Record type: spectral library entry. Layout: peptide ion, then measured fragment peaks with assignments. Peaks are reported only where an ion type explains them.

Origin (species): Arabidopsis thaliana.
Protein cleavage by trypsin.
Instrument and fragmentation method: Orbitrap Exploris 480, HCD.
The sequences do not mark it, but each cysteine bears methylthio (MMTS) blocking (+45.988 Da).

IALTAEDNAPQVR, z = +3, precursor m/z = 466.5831
499.300[100](y4)  250.154[20](y4++)  185.129[17](b2)  157.134[15](a2)  175.119[15](y1)  402.246[10](y3)  570.337[10](y5)  482.272[7](y4-NH3)  684.381[6](y6)  274.189[6](y2)
714.370[5](b7)  799.407[5](y7)  158.093[5](y1-NH3)  241.641[4](y4-NH3++)
Certainty: firm

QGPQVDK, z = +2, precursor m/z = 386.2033
377.199[100](precursor-H2O++)  147.113[83](y1)  129.103[81](y1-H2O)  226.119[73](internal-PQ)  262.140[70](y2)  285.151[68](y5-NH3++)  130.087[62](y1-NH3)  361.209[52](y3)  293.665[48](y5++)  169.061[42](b2-NH3)
586.323[38](y5)  472.240[34](y4-NH3)  283.141[34](b3)  607.283[29](b6-H2O)  168.077[27](b2-H2O)  643.341[23](y6)  489.270[21](y4)  186.089[20](b2)
Certainty: firm

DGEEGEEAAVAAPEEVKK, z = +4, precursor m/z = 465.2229
365.212[100](y6++)  729.416[82](y6)  871.490[43](y8)  242.151[37](internal-AAV)  147.113[36](y1)  129.103[33](y1-H2O)  800.454[29](y7)  400.730[25](y7++)  455.214[17](internal-PEEV)  436.249[16](y8++)
302.099[16](b3)  130.087[16](y1-NH3)  356.146[14](internal-PEE)  746.248[13](b7)  632.365[13](y5)  298.104[13](internal-GEE-H2O)  316.114[12](internal-GEE)  356.208[10](y6-H2O++)  173.056[10](b2)  275.208[9](y2)
617.207[9](b6)  503.319[8](y4)  583.312[8](internal-PEEVK)  431.143[8](b4)  485.783[8](y9++)  817.288[7](b8)  145.061[7](a2)  313.187[7](internal-AAVA)  374.277[6](y3)  599.197[6](b6-H2O)
413.131[6](b4-H2O)  728.237[6](b7-H2O)  284.089[5](b3-H2O)  799.276[5](b8-H2O)  470.153[5](b5-H2O)  488.164[5](b5)  888.327[4](b9)  970.561[4](y9)
Certainty: firm